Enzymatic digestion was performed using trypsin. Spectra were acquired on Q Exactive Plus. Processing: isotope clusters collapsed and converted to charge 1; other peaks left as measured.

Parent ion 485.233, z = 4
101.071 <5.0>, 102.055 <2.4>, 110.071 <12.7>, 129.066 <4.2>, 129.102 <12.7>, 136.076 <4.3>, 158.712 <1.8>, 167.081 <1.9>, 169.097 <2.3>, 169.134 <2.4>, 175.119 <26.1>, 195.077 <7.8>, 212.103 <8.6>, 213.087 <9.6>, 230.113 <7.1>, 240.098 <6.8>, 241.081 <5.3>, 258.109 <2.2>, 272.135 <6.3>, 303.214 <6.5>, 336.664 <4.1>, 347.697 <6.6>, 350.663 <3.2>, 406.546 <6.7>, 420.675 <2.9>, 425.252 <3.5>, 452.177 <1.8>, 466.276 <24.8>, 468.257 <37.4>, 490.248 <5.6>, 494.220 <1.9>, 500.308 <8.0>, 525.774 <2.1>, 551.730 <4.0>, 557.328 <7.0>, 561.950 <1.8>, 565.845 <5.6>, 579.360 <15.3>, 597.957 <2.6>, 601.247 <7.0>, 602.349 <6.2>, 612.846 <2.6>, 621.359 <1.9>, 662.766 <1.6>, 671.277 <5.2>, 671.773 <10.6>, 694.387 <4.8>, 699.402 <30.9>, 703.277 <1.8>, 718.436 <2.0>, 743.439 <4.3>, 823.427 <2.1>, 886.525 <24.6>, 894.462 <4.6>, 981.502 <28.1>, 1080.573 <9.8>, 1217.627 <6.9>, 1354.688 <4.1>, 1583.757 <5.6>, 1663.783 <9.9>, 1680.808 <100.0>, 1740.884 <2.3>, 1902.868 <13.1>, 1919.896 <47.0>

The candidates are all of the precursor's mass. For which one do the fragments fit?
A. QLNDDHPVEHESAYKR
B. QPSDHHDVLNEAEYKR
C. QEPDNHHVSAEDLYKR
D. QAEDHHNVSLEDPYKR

C; QEPDNHHVSAEDLYKR.

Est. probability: 99%
Peak identities: y(1) 175.119; y(2) 303.214; y(3) 466.276; y(4) 579.360; y(5) 694.387; y(5)^2 347.697; y(6) 823.427; y(7) 894.462; y(8) 981.502; y(9) 1080.573; y(10) 1217.627; y(10)^3 406.546; y(11) 1354.688; y(12)^3 490.248; y(13) 1583.757; y(14) 1680.808; b(2) 258.109; y(14)-NH3 1663.783; b(2)-H2O 240.098; b(2)-NH3 241.081; b(4)-H2O 452.177; b(6)-H2O 703.277; b(7)-H2O^2 420.675; b(12)-H2O^2 671.277; b(12)-NH3^2 671.773; a(1) 101.071; a(2) 230.113; internal PD 213.087; internal PDNHH 601.247; immonium E 102.055; immonium H 110.071; immonium Y 136.076